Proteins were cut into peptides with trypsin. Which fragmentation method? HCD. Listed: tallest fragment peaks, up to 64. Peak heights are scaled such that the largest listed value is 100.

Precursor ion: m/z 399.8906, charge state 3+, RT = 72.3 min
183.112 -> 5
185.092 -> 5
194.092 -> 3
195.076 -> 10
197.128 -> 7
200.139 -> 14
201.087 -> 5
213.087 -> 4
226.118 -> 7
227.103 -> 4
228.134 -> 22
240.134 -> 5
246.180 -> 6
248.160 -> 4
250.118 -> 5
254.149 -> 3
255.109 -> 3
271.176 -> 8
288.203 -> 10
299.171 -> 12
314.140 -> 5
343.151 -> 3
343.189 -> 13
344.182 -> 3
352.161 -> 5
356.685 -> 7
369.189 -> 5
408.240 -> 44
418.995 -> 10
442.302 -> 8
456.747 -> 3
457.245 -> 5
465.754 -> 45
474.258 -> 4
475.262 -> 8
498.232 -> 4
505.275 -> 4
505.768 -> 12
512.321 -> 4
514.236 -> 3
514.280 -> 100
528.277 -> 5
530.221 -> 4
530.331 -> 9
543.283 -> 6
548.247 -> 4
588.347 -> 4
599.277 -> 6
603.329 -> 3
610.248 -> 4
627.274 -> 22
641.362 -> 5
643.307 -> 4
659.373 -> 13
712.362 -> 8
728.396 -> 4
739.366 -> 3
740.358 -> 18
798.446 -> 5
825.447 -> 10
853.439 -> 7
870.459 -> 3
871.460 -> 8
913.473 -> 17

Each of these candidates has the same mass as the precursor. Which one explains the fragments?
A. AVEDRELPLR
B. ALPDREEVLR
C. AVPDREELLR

Best fit: C
Matches (b and y ions) = 2 for A, 1 for B and 6 for C.

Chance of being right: 0.99
Peak identities: 185.092: int(PD-CO) | 197.128: int(VP) | 213.087: int(PD) | 271.176: y_2-NH3 | 288.203: y_2 | 343.189: y_8+++ | 369.189: int(PDR) | 408.240: y_6++ | 456.747: y_7-H2O++ | 457.245: y_7-NH3++ | 465.754: y_7++ | 498.232: int(PDRE) | 505.275: y_8-H2O++ | 505.768: y_8-NH3++ | 512.321: y_4-H2O | 514.280: y_8++ | 528.277: int(REEL) | 530.221: int(DREE) | 530.331: y_4 | 627.274: int(PDREE) | 641.362: y_5-H2O | 659.373: y_5 | 740.358: int(PDREEL) | 798.446: y_6-NH3 | 913.473: y_7-NH3